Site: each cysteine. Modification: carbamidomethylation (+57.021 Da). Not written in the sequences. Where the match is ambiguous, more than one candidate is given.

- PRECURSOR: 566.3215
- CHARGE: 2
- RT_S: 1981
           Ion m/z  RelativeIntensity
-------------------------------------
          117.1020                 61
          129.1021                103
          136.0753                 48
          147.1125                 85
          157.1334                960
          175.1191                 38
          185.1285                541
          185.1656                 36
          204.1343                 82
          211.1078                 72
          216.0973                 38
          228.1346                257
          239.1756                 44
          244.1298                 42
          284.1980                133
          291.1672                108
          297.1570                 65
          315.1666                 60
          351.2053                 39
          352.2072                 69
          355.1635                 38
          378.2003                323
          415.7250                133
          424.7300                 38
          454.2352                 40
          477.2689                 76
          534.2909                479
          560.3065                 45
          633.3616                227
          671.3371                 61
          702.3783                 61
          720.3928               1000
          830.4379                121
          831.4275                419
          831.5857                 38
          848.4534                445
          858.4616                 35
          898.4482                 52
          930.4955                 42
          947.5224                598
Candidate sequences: {"AIVQSVGVSSGK": 0.99}
PTMs: none; Chemical formula: C48H86N14O17; Mass error: -1.0 ppm; Explained intensity: 90%; Bonds covered: 10 of 11; Source protein: Apoptosis-inducing factor 1, mitochondrial (AIFM1, O95831); Residues: 367-378; Taxon: Homo sapiens; Neutral mass: 1130.628 Da; Cleavage: one end was not made by the enzyme; Stretches of unproven order: A1-I2
Assignments: {"720.39": "y(8)", "157.13": "a(2)", "947.52": "y(10)", "185.13": "b(2)", "534.29": "y(6)", "848.45": "y(9)", "831.43": "y(9)-17", "378.20": "y(4)", "228.13": "int(VQ)", "633.36": "y(7)", "415.73": "y(9)-18^2", "284.20": "b(3)", "830.44": "y(9)-18", "291.17": "y(3)", "129.10": "y(1)-18", "147.11": "y(1)", "204.13": "y(2)", "477.27": "y(5)", "297.16": "int(VQS-18)", "702.38": "y(8)-18", "315.17": "int(VQS)", "930.50": "y(10)-17", "244.13": "int(SVG)", "424.73": "y(9)^2", "216.10": "int(QS)"}

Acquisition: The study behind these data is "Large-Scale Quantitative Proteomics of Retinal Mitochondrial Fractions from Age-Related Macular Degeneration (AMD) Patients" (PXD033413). The sample is from Homo sapiens. Experimental condition: material: retinal pigment epithelium, organelle-enriched fraction; clinical group: early AMD (Minnesota Grading System stage 2). enzyme=trypsin. Mass spectrometer: Orbitrap Fusion Lumos.